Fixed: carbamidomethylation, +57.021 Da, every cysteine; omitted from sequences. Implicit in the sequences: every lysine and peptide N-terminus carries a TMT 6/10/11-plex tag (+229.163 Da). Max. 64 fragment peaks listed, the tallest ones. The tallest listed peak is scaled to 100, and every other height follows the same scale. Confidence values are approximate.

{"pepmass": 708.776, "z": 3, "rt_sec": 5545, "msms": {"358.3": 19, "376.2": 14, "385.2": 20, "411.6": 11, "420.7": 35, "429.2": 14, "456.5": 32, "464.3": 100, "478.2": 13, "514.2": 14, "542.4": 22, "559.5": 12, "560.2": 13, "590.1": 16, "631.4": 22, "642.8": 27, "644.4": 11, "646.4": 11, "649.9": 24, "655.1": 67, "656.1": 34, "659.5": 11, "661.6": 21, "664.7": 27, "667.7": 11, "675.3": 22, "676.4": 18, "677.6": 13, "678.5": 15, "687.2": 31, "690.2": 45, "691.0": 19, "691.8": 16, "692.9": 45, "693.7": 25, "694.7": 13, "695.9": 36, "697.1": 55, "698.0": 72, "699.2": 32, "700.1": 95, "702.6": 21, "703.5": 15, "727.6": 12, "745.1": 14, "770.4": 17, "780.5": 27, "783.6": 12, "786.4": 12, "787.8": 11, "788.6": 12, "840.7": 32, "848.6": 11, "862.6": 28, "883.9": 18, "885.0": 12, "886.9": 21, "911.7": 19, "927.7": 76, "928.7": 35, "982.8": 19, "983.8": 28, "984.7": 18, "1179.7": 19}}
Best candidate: QAIINAAASQPPKK - very strong, 99%
Modified residues: only the fixed ones
Monoisotopic mass: 2123.3035 Da
Matched intensity: 26%
Bonds covered: 9 of 13
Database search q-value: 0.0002
From protein: Zinc finger protein 532 (ZNF532, Q9HCE3)
Location: 553-566
Taxon: Homo sapiens
Fragment assignments:
mz,ion
358.3,b1
376.2,y1
429.2,b2 or y8^3+
456.5,b7^2+
464.3,y4^2+
542.4,b3
642.8,y8^2+
678.5,y9^2+
840.7,b6
848.6,y12^2+
911.7,b7
927.7,y4
928.7,y4 13C
982.8,b8

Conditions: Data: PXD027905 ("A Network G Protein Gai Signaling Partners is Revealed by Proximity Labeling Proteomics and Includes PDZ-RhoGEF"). Origin (species): Homo sapiens. The protein sample was treated with trypsin for digestion. The measurements used Orbitrap Fusion as the mass spectrometer and CID for fragmentation. Fragment masses are of low resolution, good to about 0.5 m/z.